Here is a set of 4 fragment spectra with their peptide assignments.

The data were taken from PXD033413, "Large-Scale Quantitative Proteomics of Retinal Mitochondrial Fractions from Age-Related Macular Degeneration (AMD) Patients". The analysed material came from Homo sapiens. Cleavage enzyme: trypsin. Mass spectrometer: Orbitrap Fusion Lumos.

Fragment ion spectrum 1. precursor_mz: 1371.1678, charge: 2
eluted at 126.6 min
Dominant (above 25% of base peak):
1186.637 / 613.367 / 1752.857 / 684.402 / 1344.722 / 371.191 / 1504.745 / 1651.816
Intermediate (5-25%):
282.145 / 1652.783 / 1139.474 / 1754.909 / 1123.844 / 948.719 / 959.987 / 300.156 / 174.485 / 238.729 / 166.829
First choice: EGIAISDTTTTFC[Carbamidomethyl]GTPEYLAPEVIR [90%]
Labelled peaks: 1186.637 = y10; 613.367 = y5; 1752.857 = y15; 684.402 = y6; 1344.722 = y12; 371.191 = b4; 1504.745 = y13; 1651.816 = y14; 282.145 = b3-H2O; 300.156 = b3

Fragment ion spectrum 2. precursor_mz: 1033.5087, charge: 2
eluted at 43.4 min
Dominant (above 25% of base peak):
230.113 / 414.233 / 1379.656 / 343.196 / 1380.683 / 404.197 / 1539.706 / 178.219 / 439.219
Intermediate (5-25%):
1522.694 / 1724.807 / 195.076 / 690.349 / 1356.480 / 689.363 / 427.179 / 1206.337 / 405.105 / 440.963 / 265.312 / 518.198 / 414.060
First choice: TQIAIC[Carbamidomethyl]PNNHEVHIYEK [90%]
Labelled peaks: 230.113 = b2; 414.233 = b4; 1379.656 = y11; 343.196 = b3; 1539.706 = y12; 439.219 = y3; 1522.694 = y12-NH3; 690.349 = y11++; 689.363 = y5

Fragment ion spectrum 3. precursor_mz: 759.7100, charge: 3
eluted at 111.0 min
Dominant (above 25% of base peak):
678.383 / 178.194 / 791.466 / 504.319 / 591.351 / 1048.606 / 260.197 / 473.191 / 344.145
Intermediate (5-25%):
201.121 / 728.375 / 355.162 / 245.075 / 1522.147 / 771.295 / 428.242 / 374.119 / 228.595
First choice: VEDEVNSGVGQDGSLLSSPFLK [90%]
Labelled peaks: 678.383 = y6; 791.466 = y7; 504.319 = y4; 591.351 = y5; 1048.606 = y10; 260.197 = y2; 473.191 = b4; 344.145 = b3; 201.121 = a2; 245.075 = internal ED; 374.119 = internal EDE

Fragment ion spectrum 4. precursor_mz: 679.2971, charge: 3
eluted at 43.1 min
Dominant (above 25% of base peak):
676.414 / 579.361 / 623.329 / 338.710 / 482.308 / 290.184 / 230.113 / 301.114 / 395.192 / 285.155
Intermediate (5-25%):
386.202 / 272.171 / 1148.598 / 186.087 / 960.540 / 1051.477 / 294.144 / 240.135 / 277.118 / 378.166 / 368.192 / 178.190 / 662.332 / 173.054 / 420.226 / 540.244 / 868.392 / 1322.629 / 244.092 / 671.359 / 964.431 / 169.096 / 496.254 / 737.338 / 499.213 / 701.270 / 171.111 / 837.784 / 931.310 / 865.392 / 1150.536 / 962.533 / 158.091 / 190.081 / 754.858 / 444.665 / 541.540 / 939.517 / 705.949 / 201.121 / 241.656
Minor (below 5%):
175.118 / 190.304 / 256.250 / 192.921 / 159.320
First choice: GDQPAASGDSDDDEPPPLPR [90%]
Labelled peaks: 676.414 = y6; 579.361 = y5; 338.710 = y6++; 482.308 = y4; 290.184 = y5++; 230.113 = internal AAS; 301.114 = b3; 272.171 = y2; 240.135 = internal PAA; 368.192 = internal QPAA; 173.054 = b2; 540.244 = b6; 868.392 = y17++; 244.092 = internal DQ; 169.096 = internal PA; 499.213 = internal PAASGD; 1150.536 = y10; 158.091 = y1-NH3; 241.656 = y4++; 175.118 = y1